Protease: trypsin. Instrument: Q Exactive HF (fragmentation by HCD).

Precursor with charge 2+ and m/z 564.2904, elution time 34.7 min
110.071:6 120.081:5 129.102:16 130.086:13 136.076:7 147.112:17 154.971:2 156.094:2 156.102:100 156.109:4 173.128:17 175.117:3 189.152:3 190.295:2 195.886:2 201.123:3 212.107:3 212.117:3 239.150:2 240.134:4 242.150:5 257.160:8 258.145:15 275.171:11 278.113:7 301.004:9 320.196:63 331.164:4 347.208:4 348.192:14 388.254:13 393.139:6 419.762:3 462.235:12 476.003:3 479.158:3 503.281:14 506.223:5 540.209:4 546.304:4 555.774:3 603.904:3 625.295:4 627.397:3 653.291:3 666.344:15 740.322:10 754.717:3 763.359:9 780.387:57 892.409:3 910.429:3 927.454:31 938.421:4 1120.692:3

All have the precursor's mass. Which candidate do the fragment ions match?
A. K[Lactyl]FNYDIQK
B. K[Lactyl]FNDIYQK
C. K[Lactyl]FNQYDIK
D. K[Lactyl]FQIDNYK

K[Lactyl]FNYDIQK, labeled A. Ion types: b and y; matched: 11 for A, 7 for B, 6 for C and 4 for D.

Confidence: probable
Peaks accounted for:
147.112	y1+
275.171	y2+
388.254	y3+
503.281	y4+
666.344	y5+
780.387	y6+
927.454	y7+
348.192	b2+
462.235	b3+
625.295	b4+
740.322	b5+
129.102	y1-H2O+
130.086	y1-NH3+
257.160	y2-H2O+
258.145	y2-NH3+
763.359	y6-NH3+
910.429	y7-NH3+
331.164	b2-NH3+
173.128	a1+
320.196	a2+
555.774	precursor-NH3++
242.150	int. IQ
278.113	int. NY
393.139	int. NYD
506.223	int. NYDI
540.209	int. FNYD
120.081	immonium F
136.076	immonium Y